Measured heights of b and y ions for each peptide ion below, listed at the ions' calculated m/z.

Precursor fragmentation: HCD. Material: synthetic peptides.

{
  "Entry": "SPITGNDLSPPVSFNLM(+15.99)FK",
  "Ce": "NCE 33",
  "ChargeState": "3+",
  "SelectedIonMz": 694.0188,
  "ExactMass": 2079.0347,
  "mzs": [147.11, 185.09, 294.18, 298.18, 399.22, 441.22, 456.25, 549.79, 554.30, 570.29, 598.31, 668.34, 685.32, 798.40, 815.41, 885.43, 902.44, 1001.51, 1098.57, 1195.62, 1282.65],
  "intensities": [19, 16, 34, 13, 13, 13, 4, 23, 8, 7, 100, 12, 45, 7, 10, 18, 50, 20, 50, 15, 2],
  "ion": ["y(1)+", "b(2)+", "y(2)+", "b(3)+", "b(4)+", "y(3)+", "b(5)+", "y(9)++", "y(4)+", "b(6)+", "y(10)++", "y(5)+", "b(7)+", "b(8)+", "y(6)+", "b(9)+", "y(7)+", "y(8)+", "y(9)+", "y(10)+", "y(11)+"]
}

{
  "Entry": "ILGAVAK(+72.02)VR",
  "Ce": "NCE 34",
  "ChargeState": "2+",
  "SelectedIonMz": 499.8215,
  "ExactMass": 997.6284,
  "mzs": [175.12, 227.18, 274.19, 284.20, 355.23, 474.30, 545.34, 644.41, 715.45, 772.47, 885.55],
  "intensities": [14, 10, 3, 8, 1, 4, 21, 16, 7, 100, 18],
  "ion": ["y(1)+", "b(2)+", "y(2)+", "b(3)+", "b(4)+", "y(3)+", "y(4)+", "y(5)+", "y(6)+", "y(7)+", "y(8)+"]
}

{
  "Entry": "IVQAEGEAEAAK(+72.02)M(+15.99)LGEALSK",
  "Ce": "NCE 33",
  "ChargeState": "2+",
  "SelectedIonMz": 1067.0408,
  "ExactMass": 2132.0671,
  "mzs": [147.11, 213.16, 234.14, 341.22, 347.23, 412.26, 418.27, 541.30, 547.31, 598.32, 604.33, 717.41, 727.36, 864.45, 1064.57, 1135.60, 1206.64, 1335.68, 1406.72, 1529.75, 1535.76, 1592.78, 1721.83, 1792.86],
  "intensities": [26, 42, 59, 100, 26, 36, 45, 12, 14, 11, 67, 27, 16, 33, 39, 44, 28, 31, 53, 32, 10, 36, 17, 18],
  "ion": ["y(1)+", "b(2)+", "y(2)+", "b(3)+", "y(3)+", "b(4)+", "y(4)+", "b(5)+", "y(5)+", "b(6)+", "y(6)+", "y(7)+", "b(7)+", "y(8)+", "y(9)+", "y(10)+", "y(11)+", "y(12)+", "y(13)+", "b(14)+", "y(14)+", "y(15)+", "y(16)+", "y(17)+"]
}